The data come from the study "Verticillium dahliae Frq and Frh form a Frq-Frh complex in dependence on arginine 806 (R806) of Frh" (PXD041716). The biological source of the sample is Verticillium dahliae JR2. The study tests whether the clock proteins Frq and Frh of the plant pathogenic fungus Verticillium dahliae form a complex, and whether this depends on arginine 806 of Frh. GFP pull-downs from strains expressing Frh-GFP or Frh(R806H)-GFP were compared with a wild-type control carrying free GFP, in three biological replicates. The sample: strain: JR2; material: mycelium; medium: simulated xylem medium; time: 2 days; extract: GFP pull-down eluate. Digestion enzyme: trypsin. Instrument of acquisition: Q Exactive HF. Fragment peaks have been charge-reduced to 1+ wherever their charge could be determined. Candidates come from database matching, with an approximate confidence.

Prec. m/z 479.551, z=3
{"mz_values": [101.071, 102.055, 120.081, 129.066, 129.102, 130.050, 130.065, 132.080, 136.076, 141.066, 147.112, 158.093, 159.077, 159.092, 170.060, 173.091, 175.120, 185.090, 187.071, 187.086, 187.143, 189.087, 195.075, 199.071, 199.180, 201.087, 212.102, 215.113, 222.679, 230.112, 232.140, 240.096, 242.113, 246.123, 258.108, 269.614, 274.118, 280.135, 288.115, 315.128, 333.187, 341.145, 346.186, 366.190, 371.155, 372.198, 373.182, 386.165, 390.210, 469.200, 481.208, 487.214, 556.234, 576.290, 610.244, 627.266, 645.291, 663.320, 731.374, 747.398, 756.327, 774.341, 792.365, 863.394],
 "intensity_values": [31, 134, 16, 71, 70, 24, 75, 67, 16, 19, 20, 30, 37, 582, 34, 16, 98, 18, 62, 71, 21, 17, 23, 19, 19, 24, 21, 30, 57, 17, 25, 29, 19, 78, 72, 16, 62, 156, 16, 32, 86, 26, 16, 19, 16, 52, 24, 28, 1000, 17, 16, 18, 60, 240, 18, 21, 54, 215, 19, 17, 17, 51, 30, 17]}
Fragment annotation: 175.120 y1 +R, 232.140 y2 +G, 333.187 y3 +T, 390.210 y4 +G, 576.290 y5 +W, 663.320 y6 +S, 792.365 y7 +E, 863.394 y8 +A, 129.066 b2 +AG, 258.108 b3 +E, 386.165 b4 +Q, 487.214 b5 +T, 645.291 b7 +SA, 158.093 y1-NH3, 215.113 y2-NH3, 372.198 y4-H2O, 373.182 y4-NH3, 280.135 y5-NH3^2, 240.096 b3-H2O, 469.200 b5-H2O, 556.234 b6-H2O, 627.266 b7-H2O, 756.327 b8-H2O, 101.071 a2, 230.112 a3, 141.066 int SA-H2O, 159.077 int SA, 173.091 int AE-CO, 187.071 int GE, 189.087 int TS, 201.087 int AE, 246.123 int SW-CO, 274.118 int SW, 315.128 int GEQ, 102.055 imm(E), 159.092 imm(W)
Top hit: AGEQTSAESWGTGR
Probability: 0.99
Modified residues: none | Chemical formula: C58H89N19O24 | Matched intensity: 81% | Backbone bonds with an ion: 12 of 13 | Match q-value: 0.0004 | Observed mass: 1435.631 Da